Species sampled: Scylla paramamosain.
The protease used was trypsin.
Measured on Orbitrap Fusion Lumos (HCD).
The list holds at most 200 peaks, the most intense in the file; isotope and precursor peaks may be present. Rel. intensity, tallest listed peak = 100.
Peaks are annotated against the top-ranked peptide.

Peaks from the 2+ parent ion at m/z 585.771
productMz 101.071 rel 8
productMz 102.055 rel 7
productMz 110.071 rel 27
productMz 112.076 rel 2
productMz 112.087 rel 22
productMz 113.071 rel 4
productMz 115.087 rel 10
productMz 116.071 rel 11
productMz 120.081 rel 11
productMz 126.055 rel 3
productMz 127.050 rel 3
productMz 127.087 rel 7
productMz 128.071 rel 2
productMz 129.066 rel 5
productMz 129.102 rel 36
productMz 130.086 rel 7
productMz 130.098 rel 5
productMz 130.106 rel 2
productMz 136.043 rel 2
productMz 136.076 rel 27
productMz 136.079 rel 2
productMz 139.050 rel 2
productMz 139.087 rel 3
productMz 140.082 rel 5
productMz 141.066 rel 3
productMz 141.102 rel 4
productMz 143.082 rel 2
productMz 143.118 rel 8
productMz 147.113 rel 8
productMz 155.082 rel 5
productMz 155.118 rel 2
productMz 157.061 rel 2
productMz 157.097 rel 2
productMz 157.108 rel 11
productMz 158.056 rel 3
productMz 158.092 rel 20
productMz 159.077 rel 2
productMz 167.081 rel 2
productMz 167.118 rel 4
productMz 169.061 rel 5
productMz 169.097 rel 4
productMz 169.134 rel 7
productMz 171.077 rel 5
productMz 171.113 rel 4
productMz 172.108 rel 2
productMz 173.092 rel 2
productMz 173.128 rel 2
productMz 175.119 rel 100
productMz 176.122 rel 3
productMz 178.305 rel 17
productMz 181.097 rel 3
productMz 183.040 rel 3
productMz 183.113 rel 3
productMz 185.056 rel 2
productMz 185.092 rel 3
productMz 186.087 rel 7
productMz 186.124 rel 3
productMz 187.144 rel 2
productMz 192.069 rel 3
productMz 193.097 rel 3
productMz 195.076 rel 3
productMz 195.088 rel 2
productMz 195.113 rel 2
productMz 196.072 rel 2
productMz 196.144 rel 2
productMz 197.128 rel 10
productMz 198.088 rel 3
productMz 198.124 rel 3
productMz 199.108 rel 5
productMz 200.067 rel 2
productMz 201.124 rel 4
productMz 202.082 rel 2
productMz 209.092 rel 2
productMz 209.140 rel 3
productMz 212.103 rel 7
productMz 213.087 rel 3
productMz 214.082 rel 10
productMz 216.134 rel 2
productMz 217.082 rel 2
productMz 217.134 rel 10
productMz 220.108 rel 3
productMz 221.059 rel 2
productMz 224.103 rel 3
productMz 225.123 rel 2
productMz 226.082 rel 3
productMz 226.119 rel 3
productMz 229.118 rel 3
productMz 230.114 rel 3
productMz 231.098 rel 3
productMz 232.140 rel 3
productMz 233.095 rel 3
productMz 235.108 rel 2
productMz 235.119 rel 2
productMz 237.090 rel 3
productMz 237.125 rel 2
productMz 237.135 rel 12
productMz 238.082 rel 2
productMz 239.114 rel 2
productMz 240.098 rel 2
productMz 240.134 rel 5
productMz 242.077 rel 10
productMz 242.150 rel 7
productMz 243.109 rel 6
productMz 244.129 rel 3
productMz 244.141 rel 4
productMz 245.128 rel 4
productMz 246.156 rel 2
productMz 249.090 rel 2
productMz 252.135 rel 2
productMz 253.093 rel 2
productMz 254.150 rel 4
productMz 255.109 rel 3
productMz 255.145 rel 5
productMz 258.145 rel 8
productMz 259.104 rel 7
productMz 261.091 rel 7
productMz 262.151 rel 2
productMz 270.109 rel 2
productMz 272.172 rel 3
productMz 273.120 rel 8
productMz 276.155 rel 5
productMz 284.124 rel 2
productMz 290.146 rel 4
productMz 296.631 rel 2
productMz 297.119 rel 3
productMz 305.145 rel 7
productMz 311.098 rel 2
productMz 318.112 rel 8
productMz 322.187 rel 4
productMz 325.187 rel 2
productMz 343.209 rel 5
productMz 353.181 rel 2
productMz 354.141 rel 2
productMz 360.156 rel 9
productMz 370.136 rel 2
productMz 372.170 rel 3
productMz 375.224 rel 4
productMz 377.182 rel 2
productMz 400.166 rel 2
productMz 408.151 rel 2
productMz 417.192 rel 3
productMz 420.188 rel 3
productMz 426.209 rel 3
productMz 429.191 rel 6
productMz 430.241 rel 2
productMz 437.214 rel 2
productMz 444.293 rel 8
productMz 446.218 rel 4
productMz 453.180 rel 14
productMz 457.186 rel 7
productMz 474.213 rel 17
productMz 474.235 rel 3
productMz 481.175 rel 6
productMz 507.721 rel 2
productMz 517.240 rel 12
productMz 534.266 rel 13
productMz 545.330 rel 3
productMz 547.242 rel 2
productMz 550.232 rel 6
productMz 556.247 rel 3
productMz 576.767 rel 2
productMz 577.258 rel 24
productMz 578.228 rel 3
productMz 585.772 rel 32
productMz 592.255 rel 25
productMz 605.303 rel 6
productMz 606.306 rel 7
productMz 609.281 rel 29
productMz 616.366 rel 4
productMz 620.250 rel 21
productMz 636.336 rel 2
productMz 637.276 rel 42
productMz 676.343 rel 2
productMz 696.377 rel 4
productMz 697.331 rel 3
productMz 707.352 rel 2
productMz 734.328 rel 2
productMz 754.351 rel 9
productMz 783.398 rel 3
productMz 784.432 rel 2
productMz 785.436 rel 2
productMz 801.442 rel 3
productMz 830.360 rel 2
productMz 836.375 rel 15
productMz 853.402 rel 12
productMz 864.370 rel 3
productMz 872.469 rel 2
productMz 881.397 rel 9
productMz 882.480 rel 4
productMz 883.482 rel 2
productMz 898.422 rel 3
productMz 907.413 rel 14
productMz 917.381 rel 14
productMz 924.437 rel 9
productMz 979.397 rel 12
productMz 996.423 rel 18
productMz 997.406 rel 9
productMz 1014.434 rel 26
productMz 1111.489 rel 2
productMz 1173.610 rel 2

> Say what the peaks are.
112.087 imm. R-NH3
120.081 imm. F
136.076 imm. Y
157.108 y1-H2O
158.092 y1-NH3
175.119 y1
176.122 y1 M+1
217.134 int PF-CO
221.059 int M[Dioxidation]G
233.095 int PM[Dioxidation]-CO
237.135 b2-NH3
245.128 int PF
261.091 int PM[Dioxidation]
273.120 y2-NH3
290.146 y2
318.112 int PM[Dioxidation]G
360.156 int PFD
400.166 b3-NH3
417.192 b3
420.188 y3-NH3
437.214 y3
446.218 a4
457.186 b4-NH3
474.213 b4
481.175 int PM[Dioxidation]GY
507.721 y8^2+
517.240 y4-NH3
534.266 y4
576.767 precursor-H2O^2+
577.258 precursor-NH3^2+
578.228 int PM[Dioxidation]GYP
585.772 precursor^2+
609.281 a5
620.250 b5-NH3
637.276 b5
697.331 y5
734.328 b6
754.351 y6
853.402 a7
864.370 b7-NH3
881.397 b7
917.381 y7
979.397 b8-NH3
996.423 b8
997.406 y8-NH3
1014.434 y8

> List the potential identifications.
RPM[Dioxidation]GYPFDR 90%

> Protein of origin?
Hemocyanin subunit 3 (A0A0U1ZX76), residues 637 to 645 (other genes whose proteins hold it: 1).

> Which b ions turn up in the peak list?
b3, b4, b5, b6, b7 and b8.

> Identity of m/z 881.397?
m/z 881.397 is identified as b7, representing the first 7 residues (RPMGYPF), charge 1+.